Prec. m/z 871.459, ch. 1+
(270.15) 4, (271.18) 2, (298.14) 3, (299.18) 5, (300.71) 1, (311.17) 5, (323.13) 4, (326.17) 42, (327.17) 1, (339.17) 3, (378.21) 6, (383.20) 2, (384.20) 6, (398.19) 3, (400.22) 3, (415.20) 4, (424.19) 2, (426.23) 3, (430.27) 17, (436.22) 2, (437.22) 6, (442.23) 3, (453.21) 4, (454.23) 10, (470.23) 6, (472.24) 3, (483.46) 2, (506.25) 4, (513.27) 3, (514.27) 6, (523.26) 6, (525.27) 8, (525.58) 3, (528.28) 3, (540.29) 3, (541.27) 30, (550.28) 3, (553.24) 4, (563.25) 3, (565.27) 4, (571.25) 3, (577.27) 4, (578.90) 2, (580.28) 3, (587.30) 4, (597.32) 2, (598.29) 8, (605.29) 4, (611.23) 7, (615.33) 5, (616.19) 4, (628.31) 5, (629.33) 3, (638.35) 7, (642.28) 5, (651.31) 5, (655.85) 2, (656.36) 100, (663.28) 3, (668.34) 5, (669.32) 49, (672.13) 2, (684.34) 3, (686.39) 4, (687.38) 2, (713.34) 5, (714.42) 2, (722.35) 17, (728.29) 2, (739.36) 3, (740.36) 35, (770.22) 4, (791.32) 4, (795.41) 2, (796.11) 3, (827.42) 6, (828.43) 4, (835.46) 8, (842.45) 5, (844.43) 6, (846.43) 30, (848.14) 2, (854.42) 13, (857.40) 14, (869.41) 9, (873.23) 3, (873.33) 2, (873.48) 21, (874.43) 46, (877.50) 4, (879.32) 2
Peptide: SQPEVGAAI
Confidence: 0.99
Modifications: none | Calculated monoisotopic mass: 870.4447 Da | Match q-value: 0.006 | Source protein: Telomeric repeat-binding factor 2-interacting protein 1 (TERF2IP, Q9NYB0) | Species: Homo sapiens | Precursor neutral mass: 870.452 Da | Residues the ladder does not order: S1-Q2, P3-E4
Annotation: internal VGAA = 299.18, internal PEV = 326.17, internal PEVG = 383.20, b4-H2O = 424.19, y5 = 430.27, internal QPEV = 454.23, a5 = 513.27, b5-H2O = 523.26, internal PEVGAA = 525.27, b5 = 541.27, b6-H2O = 580.28, b6 = 598.29, y7-H2O = 638.35, b7-H2O = 651.31, y7 = 656.36, b7 = 669.32, b8-H2O = 722.35, b8 = 740.36, precursor-NH3 = 854.42

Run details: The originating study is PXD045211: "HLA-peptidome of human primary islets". Source species: Homo sapiens. Islets lysed by bead beating in IGEPAL buffer; HLA-I complexes immunoprecipitated with W6/32 beads, peptides acid-eluted, 5 kDa filtered, C18 cleaned; nanoElute Aurora C18 60 min gradient on timsTOF SCP, DDA-PASEF. The sample: material: pancreatic islets; clinical group: non-diabetic donor; treatment: none (untreated); extract: HLA class I-bound peptides (W6/32 immunoprecipitation). These are peptides measured without any protease digest. Acquired on timsTOF SCP.